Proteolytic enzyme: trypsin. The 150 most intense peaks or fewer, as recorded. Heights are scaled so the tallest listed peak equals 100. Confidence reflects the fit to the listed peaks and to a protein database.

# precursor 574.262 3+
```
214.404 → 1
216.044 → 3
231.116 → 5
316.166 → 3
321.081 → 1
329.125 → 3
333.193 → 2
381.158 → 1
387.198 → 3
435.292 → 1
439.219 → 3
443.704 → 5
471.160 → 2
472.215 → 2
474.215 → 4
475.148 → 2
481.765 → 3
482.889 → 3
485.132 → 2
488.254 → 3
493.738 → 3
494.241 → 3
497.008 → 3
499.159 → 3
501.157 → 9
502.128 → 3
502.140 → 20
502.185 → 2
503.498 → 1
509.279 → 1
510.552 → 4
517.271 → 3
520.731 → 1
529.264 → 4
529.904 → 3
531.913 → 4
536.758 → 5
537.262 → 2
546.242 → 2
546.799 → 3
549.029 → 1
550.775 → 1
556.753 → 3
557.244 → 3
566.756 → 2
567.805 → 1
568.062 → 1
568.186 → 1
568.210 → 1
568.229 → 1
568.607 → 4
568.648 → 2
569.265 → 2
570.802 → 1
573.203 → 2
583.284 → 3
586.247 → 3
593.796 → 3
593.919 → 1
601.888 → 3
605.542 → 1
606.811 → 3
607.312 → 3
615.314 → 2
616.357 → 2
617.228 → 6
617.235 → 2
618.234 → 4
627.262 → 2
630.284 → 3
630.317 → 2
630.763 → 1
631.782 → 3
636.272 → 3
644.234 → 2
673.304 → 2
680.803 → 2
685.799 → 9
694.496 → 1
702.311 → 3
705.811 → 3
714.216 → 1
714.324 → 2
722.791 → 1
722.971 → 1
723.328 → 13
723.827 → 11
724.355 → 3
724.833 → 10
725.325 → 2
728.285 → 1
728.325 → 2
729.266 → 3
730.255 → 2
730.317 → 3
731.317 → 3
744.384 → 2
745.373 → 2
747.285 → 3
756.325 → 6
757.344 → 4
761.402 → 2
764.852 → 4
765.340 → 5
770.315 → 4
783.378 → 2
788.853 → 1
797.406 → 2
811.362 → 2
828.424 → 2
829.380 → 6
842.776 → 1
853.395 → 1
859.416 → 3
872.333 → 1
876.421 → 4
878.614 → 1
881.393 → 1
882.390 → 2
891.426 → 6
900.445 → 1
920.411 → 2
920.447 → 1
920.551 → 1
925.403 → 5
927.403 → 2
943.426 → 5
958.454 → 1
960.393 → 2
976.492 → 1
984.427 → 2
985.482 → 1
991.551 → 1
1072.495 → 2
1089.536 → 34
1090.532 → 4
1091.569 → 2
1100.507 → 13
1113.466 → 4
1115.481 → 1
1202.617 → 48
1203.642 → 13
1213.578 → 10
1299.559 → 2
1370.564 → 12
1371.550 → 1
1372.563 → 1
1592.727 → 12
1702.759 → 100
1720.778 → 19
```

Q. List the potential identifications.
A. QFY(ph)INVEREEWK (confidence 0.98)

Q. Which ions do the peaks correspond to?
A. 333.193 (y2) | 876.421 (y6) | 488.254 (y7^2) | 1089.536 (y8) | 1202.617 (y9) | 723.328 (y10^2) | 1592.727 (y11) | 630.284 (b9^2) | 316.166 (y2-NH3) | 958.454 (y7-NH3) | 1072.495 (y8-NH3) | 536.758 (y8-NH3^2) | 714.324 (y10-H2O^2) | 501.157 (b3-H2O) | 502.140 (b3-NH3) | 728.285 (b5-H2O) | 729.266 (b5-NH3) | 1113.466 (b8-NH3) | 556.753 (b8-H2O^2) | 557.244 (b8-NH3^2) | 1370.564 (b10-H2O) | 1371.550 (b10-NH3) | 685.799 (b10-H2O^2) | 1720.778 (precursor) | 618.234 (FY(ph)IN internal) | 216.044 (imm. Y(ph)) | 537.262 (y8-NH3^2 13C) | 723.827 (y10^2 13C) | 1090.532 (y8 13C) | 1372.563 (b10-NH3 13C)

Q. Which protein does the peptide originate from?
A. Eukaryotic initiation factor 4A-I (EIF4A1, P60842), residues 248 to 259 (not unique: other genes encoding it, 1).

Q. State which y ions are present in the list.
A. y2, y6, y7, y8, y9, y10 and y11.